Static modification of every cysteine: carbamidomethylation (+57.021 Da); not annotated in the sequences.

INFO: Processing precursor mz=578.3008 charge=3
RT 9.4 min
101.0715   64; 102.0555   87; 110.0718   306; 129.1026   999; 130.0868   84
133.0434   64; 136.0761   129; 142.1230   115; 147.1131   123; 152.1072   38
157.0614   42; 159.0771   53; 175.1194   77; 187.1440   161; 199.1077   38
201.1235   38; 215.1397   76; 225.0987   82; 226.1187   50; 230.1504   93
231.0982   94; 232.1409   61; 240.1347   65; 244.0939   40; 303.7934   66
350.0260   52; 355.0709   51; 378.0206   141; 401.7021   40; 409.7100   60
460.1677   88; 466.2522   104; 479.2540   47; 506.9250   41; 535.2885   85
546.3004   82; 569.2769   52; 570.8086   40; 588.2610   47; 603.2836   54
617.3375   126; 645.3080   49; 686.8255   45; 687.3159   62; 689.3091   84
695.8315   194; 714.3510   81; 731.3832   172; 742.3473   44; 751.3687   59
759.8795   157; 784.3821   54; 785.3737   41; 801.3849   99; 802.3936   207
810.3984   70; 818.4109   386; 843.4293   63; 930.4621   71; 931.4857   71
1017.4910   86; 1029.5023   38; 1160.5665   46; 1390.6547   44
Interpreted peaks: 147.1131 y(1)+; 546.3004 y(4)+; 617.3375 y(5)+; 731.3832 y(6)+; 818.4109 y(7)+; 409.7100 y(7)++; 466.2522 y(8)++; 1160.5665 y(10)+; 645.3080 y(11)++; 1390.6547 y(12)+; 695.8315 y(12)++; 759.8795 y(13)++; 506.9250 y(13)+++; 810.3984 y(14)++; 215.1397 b(2)+; 802.3936 b(7)+; 401.7021 b(7)++; 129.1026 y(1)-H2O+; 130.0868 y(1)-NH3+; 714.3510 y(6)-NH3+; 801.3849 y(7)-NH3+; 1029.5023 y(9)-NH3+; 686.8255 y(12)-H2O++; 687.3159 y(12)-NH3++; 751.3687 y(13)-NH3++; 784.3821 b(7)-H2O+; 785.3737 b(7)-NH3+; 187.1440 a(2)+; 201.1235 LS internal; 230.1504 TK internal; 231.0982 TE internal; 244.0939 EN internal; 460.1677 TEND internal; 102.0555 immonium E
Peptide call: LTKTENDLSNANREK
Conf.: near certain
Alternative assignments: none close
Modifications: none
Calculated mass: 1731.8751 Da
Observed mass: 1731.881 Da

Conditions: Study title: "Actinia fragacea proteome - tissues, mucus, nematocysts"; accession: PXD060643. Species of origin: Actinia fragacea. Experimental condition: extract: SDT buffer protein extract, trypsin digest. The digesting enzyme was trypsin. The spectra come from Q Exactive HF, and fragmentation was by HCD.